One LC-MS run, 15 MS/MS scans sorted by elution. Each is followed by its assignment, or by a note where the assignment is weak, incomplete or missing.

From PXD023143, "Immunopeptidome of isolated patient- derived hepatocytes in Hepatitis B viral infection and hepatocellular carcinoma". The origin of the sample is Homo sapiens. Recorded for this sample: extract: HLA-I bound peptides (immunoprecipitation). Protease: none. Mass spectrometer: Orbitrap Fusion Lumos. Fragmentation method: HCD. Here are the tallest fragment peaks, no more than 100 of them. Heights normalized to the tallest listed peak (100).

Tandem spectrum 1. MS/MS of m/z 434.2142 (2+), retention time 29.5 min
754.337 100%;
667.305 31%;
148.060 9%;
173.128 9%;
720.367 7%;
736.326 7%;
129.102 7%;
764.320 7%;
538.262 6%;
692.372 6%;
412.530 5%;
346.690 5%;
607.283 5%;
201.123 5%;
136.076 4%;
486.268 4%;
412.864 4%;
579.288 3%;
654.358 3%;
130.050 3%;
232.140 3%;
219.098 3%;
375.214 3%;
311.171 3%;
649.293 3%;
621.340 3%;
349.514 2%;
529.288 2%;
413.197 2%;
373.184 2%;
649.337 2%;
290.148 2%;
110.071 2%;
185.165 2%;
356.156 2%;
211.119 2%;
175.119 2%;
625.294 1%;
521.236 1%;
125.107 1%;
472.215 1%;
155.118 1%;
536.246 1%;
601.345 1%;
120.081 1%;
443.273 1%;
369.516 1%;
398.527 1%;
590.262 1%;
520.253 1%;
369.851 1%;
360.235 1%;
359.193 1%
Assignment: LSPDGHEL
Confidence: probable
Close rivals: LSERYAE (outside chance)
More than one peptide fits the precursor and some of the fragments.
Modifications: none
Error: +0.5 ppm
Bonds covered: 4 of 7
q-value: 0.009
From protein: Pleckstrin homology domain-containing family H member 3 (PLEKHH3, Q7Z736)
Explained peaks under the best match: {"immonium H": 110.071, "a2+": 173.128, "b2+": 201.123, "a6+": 579.288, "b6+": 607.283, "y6-H2O+": 649.293, "y6+": 667.305, "b7+": 736.326, "y7+": 754.337}

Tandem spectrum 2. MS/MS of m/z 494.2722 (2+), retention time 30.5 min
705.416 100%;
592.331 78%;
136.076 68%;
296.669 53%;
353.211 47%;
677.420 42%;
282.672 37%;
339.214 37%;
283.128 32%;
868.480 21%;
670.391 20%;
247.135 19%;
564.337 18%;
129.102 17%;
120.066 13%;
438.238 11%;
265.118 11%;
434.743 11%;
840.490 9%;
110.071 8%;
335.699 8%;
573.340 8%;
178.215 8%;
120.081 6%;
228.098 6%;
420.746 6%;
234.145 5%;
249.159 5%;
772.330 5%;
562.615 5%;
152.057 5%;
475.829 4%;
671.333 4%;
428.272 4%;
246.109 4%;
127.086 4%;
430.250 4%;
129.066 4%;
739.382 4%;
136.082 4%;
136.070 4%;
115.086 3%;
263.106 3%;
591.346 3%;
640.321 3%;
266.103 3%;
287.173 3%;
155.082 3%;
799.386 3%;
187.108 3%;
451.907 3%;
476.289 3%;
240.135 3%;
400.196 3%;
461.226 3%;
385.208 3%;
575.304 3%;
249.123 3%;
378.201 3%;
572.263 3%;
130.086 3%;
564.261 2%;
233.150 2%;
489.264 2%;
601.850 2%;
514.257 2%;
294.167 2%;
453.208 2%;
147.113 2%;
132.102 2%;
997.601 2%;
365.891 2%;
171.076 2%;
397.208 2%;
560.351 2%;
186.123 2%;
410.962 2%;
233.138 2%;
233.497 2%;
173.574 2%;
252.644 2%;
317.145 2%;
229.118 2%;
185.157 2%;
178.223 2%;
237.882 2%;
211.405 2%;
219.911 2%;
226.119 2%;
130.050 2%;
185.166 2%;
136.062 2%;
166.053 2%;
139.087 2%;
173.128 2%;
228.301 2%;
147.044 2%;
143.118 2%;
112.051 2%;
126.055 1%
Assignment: HRAQVIYT
Confidence: probable
Close rivals: none found
Modifications: none
Error: +0.1 ppm
Bonds covered: 5 of 7
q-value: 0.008
From protein: Small ribosomal subunit protein eS25 (RPS25, P62851)
Explained peaks: {"immonium H": 110.071, "y1+": 120.066, "immonium Y": 136.076, "b4++": 247.135, "y2-H2O+": 265.118, "y2+": 283.128, "b2+": 294.167, "b5++": 296.669, "b6++": 353.211, "y3-H2O+": 378.201, "b7++": 434.743, "a5+": 564.337, "b5-NH3+": 575.304, "b5+": 592.331, "a6+": 677.420, "b6+": 705.416, "b7+": 868.480}

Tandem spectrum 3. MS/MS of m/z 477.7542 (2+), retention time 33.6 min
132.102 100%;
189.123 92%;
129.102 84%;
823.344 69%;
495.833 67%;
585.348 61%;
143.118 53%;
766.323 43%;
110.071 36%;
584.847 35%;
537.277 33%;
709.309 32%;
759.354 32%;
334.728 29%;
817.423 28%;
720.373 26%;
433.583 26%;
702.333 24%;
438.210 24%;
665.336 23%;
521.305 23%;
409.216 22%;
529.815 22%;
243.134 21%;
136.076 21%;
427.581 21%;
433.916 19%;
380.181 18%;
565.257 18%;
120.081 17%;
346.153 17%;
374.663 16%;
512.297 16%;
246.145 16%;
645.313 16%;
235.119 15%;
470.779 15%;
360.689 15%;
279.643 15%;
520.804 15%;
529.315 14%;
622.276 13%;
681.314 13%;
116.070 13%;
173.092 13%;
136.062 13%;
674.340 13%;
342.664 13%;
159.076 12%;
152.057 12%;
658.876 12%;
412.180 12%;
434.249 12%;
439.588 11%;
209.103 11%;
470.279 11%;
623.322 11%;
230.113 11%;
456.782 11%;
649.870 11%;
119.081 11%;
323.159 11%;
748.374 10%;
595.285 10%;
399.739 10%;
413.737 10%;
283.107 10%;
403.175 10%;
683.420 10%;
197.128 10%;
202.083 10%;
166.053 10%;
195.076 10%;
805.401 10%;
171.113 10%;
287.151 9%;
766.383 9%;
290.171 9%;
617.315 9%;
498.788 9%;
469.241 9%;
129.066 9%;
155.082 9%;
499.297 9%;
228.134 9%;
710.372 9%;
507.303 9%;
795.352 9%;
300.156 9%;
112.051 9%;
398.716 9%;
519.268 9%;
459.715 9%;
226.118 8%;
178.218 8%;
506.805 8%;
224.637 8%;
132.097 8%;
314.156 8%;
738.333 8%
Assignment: TQAHVQTGI
Confidence: secure
Close rivals: none found
Modifications: none
Error: +0.8 ppm
Bonds covered: 6 of 8
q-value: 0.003
From protein: Ataxin-2-like protein (ATXN2L, Q8WWM7)
Explained peaks: {"immonium H": 110.071, "y1+": 132.102, "y2-H2O+": 171.113, "y2+": 189.123, "b2+": 230.113, "y3+": 290.171, "b4+": 438.210, "parent-NH3++": 469.241, "b5-H2O+": 519.268, "b5+": 537.277, "b6+": 665.336, "b7-H2O+": 748.374, "b7+": 766.383, "b8-H2O+": 805.401}

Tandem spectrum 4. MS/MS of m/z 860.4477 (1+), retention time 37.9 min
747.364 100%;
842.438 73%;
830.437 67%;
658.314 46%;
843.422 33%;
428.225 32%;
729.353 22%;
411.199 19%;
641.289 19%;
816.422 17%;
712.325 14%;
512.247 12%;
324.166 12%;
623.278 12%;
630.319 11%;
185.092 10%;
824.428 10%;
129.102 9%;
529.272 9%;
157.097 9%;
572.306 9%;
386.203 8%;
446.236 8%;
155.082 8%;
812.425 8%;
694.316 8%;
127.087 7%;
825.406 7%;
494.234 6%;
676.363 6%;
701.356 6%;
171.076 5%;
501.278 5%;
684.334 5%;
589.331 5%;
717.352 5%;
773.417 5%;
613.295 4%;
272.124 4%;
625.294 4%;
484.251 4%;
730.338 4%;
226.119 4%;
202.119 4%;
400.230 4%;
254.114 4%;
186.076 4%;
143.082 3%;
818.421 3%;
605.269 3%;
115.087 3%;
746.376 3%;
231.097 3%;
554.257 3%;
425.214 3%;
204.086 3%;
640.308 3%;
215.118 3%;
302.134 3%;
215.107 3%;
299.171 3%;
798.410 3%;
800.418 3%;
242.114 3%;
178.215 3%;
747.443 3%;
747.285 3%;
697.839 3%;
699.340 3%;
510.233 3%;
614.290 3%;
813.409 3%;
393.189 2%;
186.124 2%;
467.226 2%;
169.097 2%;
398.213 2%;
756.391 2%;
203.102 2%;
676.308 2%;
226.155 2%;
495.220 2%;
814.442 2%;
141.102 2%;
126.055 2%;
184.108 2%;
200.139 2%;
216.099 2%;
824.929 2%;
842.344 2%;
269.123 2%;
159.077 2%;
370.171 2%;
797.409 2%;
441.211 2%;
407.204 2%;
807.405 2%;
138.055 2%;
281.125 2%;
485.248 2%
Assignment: SPSRTEAL
Confidence: probable
Close rivals: none found
Modifications: none
Error: +0.6 ppm
Bonds covered: 7 of 7
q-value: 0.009
Explained peaks: {"a2+": 157.097, "b2+": 185.092, "internal-TE-CO": 203.102, "internal-TE": 231.097, "b3+": 272.124, "internal-TEA": 302.134, "a4+": 400.230, "b4-NH3+": 411.199, "b4+": 428.225, "a5+": 501.278, "b5-NH3+": 512.247, "b5+": 529.272, "y5-NH3+": 572.306, "y5+": 589.331, "a6+": 630.319, "b6-H2O+": 640.308, "b6-NH3+": 641.289, "b6+": 658.314, "y6+": 676.363, "a7+": 701.356, "b7-NH3+": 712.325, "b7+": 729.353, "y7-NH3+": 756.391, "y7+": 773.417, "parent-H2O+": 842.438, "parent-NH3+": 843.422}

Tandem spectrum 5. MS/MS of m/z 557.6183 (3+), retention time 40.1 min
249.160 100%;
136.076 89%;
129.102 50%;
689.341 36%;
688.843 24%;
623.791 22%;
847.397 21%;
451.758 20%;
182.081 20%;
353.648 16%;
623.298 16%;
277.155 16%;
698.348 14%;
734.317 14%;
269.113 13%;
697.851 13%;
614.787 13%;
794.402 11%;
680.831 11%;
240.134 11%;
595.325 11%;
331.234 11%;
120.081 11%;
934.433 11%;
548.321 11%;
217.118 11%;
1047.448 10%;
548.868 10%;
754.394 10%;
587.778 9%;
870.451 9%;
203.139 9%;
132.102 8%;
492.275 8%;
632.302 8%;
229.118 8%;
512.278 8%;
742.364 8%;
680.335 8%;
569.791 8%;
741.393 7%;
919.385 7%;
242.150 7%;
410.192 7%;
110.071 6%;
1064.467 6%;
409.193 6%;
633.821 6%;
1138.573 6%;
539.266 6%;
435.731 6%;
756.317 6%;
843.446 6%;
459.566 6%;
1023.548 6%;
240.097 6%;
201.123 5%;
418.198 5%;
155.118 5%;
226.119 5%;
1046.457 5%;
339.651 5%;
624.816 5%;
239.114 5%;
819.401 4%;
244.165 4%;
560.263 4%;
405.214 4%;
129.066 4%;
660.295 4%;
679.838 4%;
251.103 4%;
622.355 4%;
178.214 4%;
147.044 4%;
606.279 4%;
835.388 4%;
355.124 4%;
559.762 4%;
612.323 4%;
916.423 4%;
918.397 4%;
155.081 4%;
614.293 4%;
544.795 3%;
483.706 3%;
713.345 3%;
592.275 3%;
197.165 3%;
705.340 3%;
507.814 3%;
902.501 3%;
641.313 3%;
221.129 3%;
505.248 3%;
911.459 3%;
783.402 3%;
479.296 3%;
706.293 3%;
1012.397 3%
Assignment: YIQQDTKGDYQKAL
Confidence: secure
Close rivals: none found
Modifications: none
Error: +1.1 ppm
Bonds covered: 10 of 13
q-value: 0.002
Explained peaks: {"y1+": 132.102, "immonium Y": 136.076, "y2+": 203.139, "a2+": 249.160, "b2+": 277.155, "y3+": 331.234, "b3+": 405.214, "y9++": 512.278, "y10++": 569.791, "y5+": 622.355, "y11-H2O++": 624.816, "y11++": 633.821, "y12-H2O++": 688.843, "y12-NH3++": 689.341, "y12++": 697.851, "y12++ M+1": 698.348, "y13++": 754.394, "y7+": 794.402, "y9+": 1023.548, "y10+": 1138.573}

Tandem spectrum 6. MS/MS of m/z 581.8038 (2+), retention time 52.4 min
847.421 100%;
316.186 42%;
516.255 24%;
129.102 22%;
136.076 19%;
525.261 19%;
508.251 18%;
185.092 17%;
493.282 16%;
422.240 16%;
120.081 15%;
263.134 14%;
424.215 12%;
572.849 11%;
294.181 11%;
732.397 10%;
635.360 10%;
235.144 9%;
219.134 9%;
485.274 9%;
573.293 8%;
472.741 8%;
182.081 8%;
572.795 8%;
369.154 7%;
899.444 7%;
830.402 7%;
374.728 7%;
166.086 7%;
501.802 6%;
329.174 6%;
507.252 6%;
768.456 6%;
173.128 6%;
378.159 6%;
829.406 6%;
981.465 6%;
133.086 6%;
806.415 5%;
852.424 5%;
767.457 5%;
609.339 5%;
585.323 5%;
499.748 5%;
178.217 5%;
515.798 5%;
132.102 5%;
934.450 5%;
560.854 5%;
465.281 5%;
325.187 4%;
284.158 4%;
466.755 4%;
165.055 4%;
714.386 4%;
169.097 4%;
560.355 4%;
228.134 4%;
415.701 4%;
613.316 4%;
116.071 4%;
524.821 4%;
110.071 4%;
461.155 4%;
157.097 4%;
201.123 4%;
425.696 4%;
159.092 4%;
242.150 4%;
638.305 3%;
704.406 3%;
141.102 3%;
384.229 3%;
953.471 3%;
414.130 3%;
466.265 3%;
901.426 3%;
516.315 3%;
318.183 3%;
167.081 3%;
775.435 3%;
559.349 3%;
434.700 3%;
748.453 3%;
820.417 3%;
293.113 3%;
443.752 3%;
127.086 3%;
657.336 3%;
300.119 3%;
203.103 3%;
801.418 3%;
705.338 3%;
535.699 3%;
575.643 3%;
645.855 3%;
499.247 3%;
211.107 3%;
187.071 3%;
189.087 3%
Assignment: WRNKFDPSL
Confidence: probable
Close rivals: none found
Modifications: none
Error: -0.0 ppm
Bonds covered: 6 of 8
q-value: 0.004
From protein: Alpha-2-antiplasmin (SERPINF2, P08697)
Explained peaks: {"immonium F": 120.081, "y1+": 132.102, "immonium W": 159.092, "y2-H2O+": 201.123, "y2+": 219.134, "b4-H2O++": 284.158, "internal-DPS": 300.119, "y3+": 316.186, "b6-NH3++": 415.701, "b6++": 424.215, "b7++": 472.741, "b8-H2O++": 507.252, "b8++": 516.255, "parent-H2O++": 572.795, "parent-NH3++": 573.293, "b4+": 585.323, "b5-H2O+": 714.386, "b5+": 732.397, "y7+": 820.417, "b6-H2O+": 829.406, "b6-NH3+": 830.402, "b6+": 847.421}

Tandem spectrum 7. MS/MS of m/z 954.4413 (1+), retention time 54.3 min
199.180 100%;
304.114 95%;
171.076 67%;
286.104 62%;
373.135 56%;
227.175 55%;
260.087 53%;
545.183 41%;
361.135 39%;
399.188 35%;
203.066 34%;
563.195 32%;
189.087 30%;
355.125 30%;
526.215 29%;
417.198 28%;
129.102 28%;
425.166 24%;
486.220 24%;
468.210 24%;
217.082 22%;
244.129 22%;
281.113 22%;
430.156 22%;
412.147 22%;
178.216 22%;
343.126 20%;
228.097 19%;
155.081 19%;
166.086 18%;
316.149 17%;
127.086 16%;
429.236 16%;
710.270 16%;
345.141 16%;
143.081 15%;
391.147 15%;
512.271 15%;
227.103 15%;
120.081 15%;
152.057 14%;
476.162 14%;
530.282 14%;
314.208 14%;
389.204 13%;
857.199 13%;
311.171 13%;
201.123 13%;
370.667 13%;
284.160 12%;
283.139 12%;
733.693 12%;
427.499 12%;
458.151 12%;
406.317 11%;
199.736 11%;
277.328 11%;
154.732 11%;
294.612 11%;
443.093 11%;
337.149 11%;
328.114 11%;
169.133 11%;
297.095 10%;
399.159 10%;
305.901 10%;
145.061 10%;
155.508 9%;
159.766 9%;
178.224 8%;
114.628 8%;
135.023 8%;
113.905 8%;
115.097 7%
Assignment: IISDTSGDF
Confidence: probable
Close rivals: none found
Modifications: none
Error: -0.2 ppm
Bonds covered: 6 of 8
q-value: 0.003
Explained peaks: {"immonium F": 120.081, "y1+": 166.086, "a2+": 199.180, "b2+": 227.175, "internal-SGD": 260.087, "y2+": 281.113, "internal-SDT-H2O": 286.104, "internal-SDT": 304.114, "b3+": 314.208, "internal-ISD": 316.149, "internal-DTSG": 361.135, "internal-SDTS": 391.147, "internal-ISDT": 417.198, "y4+": 425.166, "b4+": 429.236, "b5-H2O+": 512.271, "y5+": 526.215, "b5+": 530.282}

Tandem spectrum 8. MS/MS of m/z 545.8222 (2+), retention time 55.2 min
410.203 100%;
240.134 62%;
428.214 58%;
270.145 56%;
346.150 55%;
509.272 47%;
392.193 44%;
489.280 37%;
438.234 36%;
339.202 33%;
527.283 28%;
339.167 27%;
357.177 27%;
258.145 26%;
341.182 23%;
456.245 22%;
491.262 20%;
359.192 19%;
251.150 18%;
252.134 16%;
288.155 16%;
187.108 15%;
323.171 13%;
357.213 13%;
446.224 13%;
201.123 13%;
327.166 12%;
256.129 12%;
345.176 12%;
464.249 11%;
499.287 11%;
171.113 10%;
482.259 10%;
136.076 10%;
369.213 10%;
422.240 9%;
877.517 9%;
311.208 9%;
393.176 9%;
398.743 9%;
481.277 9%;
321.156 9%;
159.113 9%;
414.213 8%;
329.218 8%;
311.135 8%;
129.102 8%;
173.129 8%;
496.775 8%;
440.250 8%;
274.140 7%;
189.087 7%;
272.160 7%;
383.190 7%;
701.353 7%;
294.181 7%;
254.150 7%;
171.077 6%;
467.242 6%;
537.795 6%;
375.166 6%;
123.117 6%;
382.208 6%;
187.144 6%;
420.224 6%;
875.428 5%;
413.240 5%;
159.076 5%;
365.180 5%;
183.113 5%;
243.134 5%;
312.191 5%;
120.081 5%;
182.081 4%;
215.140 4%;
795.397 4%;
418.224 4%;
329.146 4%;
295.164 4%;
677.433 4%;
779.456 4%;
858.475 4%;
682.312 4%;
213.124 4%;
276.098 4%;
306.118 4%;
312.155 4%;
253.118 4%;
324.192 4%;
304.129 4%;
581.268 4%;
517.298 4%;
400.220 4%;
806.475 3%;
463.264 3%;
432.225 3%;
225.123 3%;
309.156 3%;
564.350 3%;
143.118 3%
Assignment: GRAEIIRYI
Confidence: probable
Close rivals: none found
Modifications: none
Error: +0.3 ppm
Bonds covered: 5 of 8
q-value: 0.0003
From protein: Hematopoietic prostaglandin D synthase (HPGDS, O60760)
Explained peaks: {"immonium Y": 136.076, "y2+": 295.164, "b7++": 398.743, "b4+": 414.213, "y4+": 564.350, "y5+": 677.433, "b7-NH3+": 779.456, "y6+": 806.475, "y7+": 877.517}

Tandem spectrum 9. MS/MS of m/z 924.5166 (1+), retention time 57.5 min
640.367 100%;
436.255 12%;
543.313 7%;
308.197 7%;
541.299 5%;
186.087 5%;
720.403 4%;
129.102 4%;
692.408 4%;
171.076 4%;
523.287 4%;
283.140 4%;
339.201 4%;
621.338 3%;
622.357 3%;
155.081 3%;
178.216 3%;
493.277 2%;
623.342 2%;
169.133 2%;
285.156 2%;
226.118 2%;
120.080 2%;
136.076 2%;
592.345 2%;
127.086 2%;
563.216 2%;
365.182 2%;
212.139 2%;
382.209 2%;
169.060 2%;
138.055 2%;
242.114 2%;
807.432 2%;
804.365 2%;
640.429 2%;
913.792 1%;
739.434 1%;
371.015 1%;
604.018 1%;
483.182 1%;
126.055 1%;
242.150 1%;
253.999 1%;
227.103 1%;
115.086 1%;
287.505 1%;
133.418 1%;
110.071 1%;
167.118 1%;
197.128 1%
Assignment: GQVPPLQSV
Confidence: secure
Close rivals: none found
Modifications: none
Error: +1.8 ppm
Bonds covered: 6 of 8
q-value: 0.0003
From protein: Arf-GAP domain and FG repeat-containing protein 2 (AGFG2, O95081)
Explained peaks: {"internal-VP-CO": 169.133, "b2+": 186.087, "internal-VP": 197.128, "internal-LQ": 242.150, "b3+": 285.156, "internal-PPL": 308.197, "internal-PLQ": 339.201, "b4-NH3+": 365.182, "b4+": 382.209, "internal-PPLQ": 436.255, "internal-PPLQS": 523.287, "y5+": 543.313, "b6+": 592.345, "y6-H2O+": 622.357, "y6-NH3+": 623.342, "y6+": 640.367, "a7+": 692.408, "b7+": 720.403, "y7+": 739.434, "b8+": 807.432}

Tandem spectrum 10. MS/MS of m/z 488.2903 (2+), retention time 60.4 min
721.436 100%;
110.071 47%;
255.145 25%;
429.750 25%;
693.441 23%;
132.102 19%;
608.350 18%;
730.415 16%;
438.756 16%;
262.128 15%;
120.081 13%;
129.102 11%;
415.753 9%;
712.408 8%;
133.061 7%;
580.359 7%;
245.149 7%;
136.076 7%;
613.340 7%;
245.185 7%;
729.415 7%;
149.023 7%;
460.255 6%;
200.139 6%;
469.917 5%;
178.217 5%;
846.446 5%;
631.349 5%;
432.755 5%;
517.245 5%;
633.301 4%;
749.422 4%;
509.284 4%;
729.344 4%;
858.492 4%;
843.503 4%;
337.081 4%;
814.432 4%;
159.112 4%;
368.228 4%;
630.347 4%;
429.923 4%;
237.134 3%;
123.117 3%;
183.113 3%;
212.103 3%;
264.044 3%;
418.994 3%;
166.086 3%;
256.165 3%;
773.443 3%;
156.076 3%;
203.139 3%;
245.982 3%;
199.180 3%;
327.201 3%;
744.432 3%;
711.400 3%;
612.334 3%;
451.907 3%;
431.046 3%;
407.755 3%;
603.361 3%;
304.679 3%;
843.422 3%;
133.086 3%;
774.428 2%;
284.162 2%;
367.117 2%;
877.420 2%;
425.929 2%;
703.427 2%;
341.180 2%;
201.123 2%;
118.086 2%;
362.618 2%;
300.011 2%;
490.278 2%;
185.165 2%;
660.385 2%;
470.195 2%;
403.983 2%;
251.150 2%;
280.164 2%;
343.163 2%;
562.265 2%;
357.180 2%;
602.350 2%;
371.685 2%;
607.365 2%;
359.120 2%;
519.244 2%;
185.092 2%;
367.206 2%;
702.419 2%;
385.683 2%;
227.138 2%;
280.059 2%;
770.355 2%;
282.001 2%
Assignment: (-17.03)-QVARAVLHV
Confidence: favoured
Close rivals: none found
Explained peaks: {"immonium H": 110.071, "y1+": 118.086, "a2+": 183.113, "y2-H2O+": 237.134, "y2+": 255.145, "b6++": 304.679, "y3+": 368.228, "b8++": 429.750, "b5+": 509.284, "a6+": 580.359, "b6+": 608.350, "a7+": 693.441, "b7-H2O+": 703.427, "b7+": 721.436, "b8+": 858.492}

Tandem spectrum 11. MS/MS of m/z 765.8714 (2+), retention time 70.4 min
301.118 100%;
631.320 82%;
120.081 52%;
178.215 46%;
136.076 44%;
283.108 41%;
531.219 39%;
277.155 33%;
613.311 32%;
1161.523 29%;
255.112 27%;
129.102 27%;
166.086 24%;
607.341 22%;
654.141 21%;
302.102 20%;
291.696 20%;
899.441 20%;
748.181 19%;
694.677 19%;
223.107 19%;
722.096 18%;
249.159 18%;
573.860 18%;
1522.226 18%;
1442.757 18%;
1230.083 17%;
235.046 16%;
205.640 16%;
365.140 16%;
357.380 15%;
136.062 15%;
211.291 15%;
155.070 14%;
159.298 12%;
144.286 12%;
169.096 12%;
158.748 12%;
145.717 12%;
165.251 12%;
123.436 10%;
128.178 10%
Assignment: unknown

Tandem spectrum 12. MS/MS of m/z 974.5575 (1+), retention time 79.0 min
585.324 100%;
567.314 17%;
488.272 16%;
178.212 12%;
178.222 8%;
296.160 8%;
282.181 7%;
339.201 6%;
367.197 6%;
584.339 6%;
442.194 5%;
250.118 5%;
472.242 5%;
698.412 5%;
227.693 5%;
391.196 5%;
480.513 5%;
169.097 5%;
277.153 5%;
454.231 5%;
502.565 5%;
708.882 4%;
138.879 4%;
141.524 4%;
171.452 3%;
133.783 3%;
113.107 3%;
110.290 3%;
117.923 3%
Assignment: YLLPPTASI
Confidence: secure
Close rivals: none found
Modifications: none
Error: +1.8 ppm
Bonds covered: 4 of 8
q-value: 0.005
From protein: Nuclear pore complex protein Nup98-Nup96 (NUP98, P52948)
Explained peaks: {"b2+": 277.153, "internal-PPT": 296.160, "internal-PPTA": 367.197, "internal-PPTAS": 454.231, "y5+": 488.272, "y6-H2O+": 567.314, "b5+": 584.339, "y6+": 585.324, "y7+": 698.412}

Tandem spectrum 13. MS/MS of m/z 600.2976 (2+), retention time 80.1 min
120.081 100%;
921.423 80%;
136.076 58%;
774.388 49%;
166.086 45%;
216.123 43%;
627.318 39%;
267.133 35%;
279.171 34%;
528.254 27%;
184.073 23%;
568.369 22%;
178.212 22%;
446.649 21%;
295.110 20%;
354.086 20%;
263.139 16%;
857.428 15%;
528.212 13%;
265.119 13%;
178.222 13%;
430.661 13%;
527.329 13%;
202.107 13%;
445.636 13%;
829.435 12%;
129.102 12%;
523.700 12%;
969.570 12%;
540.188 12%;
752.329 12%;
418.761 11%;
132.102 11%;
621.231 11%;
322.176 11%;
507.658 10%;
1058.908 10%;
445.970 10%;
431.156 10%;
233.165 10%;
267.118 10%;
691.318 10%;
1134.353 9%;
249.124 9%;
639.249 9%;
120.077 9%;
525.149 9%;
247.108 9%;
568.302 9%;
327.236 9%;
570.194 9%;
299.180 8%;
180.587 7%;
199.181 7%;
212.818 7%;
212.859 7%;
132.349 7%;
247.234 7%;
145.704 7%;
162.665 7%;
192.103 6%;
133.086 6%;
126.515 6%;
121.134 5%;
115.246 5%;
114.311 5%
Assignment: RQQDVFM(+15.99)FL
Confidence: probable
Close rivals: none found
Modifications: oxidation on M7
Error: +0.1 ppm
Bonds covered: 5 of 8
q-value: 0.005
From protein: Procollagen-lysine,2-oxoglutarate 5-dioxygenase 1 (PLOD1, Q02809)
Explained peaks: {"immonium F": 120.081, "y1+": 132.102, "y2+": 279.171, "b4+": 528.254, "parent-CH4SO++": 568.302, "b5+": 627.318, "b6+": 774.388, "b7-CH4SO+": 857.428, "b7+": 921.423}

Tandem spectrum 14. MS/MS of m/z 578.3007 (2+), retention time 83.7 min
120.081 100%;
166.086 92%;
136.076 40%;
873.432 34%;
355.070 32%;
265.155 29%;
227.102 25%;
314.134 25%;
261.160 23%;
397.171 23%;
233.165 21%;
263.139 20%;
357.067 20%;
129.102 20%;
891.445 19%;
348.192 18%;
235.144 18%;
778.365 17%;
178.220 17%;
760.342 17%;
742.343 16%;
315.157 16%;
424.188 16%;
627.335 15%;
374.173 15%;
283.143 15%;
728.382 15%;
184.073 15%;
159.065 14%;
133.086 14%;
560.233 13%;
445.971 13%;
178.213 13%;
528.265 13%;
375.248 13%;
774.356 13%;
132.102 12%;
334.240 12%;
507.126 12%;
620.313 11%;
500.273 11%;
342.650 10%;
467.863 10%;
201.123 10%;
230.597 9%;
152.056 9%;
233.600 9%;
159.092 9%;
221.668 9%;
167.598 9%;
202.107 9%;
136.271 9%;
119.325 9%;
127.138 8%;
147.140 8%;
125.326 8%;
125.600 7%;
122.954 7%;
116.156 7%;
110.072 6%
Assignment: none found

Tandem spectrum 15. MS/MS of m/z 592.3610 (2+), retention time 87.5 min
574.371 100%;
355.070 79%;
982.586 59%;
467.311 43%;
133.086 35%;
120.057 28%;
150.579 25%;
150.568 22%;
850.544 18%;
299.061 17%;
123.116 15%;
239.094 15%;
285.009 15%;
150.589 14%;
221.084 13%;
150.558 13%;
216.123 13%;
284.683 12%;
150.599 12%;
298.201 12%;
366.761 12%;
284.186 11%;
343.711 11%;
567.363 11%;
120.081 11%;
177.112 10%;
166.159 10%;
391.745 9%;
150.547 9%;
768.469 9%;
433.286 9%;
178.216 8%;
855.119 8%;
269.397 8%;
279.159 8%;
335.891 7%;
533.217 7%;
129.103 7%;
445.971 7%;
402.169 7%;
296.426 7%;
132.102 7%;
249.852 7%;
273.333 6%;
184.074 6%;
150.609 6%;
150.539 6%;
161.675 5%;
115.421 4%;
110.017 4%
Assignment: not identified